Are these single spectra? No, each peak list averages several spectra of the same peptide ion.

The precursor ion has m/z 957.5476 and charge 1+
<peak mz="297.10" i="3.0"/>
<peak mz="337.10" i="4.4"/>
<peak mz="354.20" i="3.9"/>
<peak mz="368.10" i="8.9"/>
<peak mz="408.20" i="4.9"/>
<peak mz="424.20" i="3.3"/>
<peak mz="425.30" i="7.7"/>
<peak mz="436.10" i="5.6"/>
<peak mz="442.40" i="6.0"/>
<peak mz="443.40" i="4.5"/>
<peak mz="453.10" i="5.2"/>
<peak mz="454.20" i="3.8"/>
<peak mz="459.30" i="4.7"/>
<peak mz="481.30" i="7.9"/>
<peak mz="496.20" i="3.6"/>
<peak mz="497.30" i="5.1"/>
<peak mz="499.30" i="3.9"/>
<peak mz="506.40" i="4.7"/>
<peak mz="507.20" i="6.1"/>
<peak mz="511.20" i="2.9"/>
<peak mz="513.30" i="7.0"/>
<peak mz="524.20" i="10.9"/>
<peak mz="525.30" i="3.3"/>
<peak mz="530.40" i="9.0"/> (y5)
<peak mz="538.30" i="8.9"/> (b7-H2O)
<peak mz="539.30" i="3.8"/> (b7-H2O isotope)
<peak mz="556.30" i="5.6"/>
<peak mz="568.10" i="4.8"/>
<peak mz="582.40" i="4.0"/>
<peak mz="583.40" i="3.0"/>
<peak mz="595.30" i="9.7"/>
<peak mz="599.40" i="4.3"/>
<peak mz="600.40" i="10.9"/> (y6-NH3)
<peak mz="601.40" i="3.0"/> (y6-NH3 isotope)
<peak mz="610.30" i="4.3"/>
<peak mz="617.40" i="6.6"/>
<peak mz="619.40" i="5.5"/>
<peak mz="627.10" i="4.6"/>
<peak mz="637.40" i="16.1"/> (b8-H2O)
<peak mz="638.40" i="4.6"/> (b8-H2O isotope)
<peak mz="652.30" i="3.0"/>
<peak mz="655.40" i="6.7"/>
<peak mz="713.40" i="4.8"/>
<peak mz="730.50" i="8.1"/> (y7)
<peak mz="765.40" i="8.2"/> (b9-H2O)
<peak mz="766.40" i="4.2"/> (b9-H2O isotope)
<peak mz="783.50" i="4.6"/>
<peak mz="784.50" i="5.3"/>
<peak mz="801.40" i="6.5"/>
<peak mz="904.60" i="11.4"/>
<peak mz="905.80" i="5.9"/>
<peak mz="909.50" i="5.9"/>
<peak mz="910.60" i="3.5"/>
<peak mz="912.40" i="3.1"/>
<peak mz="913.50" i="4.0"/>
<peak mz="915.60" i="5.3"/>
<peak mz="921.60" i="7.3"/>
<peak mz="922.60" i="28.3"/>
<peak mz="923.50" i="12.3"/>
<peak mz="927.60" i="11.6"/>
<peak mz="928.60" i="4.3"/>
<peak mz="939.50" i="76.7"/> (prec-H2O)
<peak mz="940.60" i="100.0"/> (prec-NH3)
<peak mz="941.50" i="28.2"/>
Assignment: GVALSAGVQR (secure, 99%)
Modified residues: none; Molecular formula: C40H72N14O13; Source protein: Phosphoenolpyruvate synthase (ppsA, P23538); Position in protein: 185-194

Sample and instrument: organism=Escherichia coli. Precursor fragmentation: CID. MS2 resolution: low (0.5 m/z tolerance).